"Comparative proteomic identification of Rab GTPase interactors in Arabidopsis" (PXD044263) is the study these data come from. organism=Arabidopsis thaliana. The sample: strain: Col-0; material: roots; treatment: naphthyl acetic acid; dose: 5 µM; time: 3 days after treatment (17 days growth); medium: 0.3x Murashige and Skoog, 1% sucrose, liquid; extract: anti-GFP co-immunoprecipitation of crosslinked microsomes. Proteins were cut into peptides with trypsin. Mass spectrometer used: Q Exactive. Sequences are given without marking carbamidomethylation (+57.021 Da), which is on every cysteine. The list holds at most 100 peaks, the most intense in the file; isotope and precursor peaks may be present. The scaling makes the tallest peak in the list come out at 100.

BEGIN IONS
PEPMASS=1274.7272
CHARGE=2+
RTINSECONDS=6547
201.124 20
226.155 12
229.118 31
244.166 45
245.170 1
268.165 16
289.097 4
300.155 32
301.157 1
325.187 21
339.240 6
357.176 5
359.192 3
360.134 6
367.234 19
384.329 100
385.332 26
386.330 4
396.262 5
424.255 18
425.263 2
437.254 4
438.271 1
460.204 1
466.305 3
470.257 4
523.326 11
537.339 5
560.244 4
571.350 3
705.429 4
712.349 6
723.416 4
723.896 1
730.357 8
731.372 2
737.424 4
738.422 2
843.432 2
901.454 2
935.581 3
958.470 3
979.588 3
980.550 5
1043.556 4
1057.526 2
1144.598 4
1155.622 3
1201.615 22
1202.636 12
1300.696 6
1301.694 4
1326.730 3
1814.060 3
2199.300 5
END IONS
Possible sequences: {"DIAIGPVAVVSLLVGTLCQAVIDPK": "probable, 90%"}
Modifications: only the fixed ones | Chemical formula: C115H198N28O34S | Theoretical neutral mass: 2547.4346 Da | Intensity explained: 49% | Cleavages seen: 11 of 24 | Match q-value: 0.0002
Peak annotations: 201.124 a2, 226.155 y2-H2O, 229.118 b2, 244.166 y2, 245.170 y2+i, 268.165 int(IGP), 300.155 b3, 301.157 b3+i, 325.187 int(GPVA), 359.192 y3, 360.134 int(CQA), 367.234 int(IGPV), 466.305 int(PVAVV), 470.257 b5, 571.350 y5, 737.424 b8, 738.422 b8+i, 1043.556 y9, 1144.598 y10, 1201.615 y11, 1300.696 y12, 1301.694 y12+i